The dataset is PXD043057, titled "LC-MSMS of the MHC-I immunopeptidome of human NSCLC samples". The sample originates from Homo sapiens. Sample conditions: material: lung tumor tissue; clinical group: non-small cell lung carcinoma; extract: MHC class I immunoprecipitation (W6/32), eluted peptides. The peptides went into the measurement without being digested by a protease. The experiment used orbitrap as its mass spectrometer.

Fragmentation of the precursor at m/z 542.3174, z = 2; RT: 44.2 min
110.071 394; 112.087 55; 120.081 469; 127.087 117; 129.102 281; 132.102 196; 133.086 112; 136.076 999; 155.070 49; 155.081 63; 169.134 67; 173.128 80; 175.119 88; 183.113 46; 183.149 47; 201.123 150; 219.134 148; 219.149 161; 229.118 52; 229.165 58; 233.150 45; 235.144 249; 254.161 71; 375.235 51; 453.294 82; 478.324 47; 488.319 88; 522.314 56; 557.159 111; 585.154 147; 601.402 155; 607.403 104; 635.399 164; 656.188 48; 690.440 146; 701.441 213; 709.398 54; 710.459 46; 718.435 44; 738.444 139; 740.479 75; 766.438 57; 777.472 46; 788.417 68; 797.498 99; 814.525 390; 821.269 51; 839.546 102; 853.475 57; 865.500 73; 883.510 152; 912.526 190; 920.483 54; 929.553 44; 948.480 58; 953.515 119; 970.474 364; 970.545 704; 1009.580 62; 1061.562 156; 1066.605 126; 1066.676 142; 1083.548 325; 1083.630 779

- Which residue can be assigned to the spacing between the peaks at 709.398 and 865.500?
  Gap: 156.102 | Match: arginine (R) | Residue mass: 156.101

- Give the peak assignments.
  - y_1 +L, 132.102
- y_2 +S, 219.134
- y_3 +R, 375.235
- y_4 +I, 488.319
- y_5 +L, 601.402
- y_7 +GR, 814.525
- y_8 +D, 929.553
- b_2 +GP, 155.081
- b_7, 709.398
- b_8 +R, 865.500
- y_2-H2O, 201.123
- y_6-NH3, 740.479
- y_7-NH3, 797.498
- y_8-NH3, 912.526
- y_9-NH3, 1009.580
- a_2, 127.087
- parent, 1083.630
- imm(R-NH3), 112.087

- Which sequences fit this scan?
  1) GPDGRLIRSL [0.99]

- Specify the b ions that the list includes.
  b2, b7 and b8.

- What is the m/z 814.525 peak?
  Peak m/z 814.525 -> y_7: the last 7 residues (GRLIRSL), charge 1+.

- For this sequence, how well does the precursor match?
  Calculated m/z 542.3171 implies an error of +0.6 ppm.

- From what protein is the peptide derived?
  Apoptosis regulatory protein Siva (SIVA1, O15304), residues 89 to 98.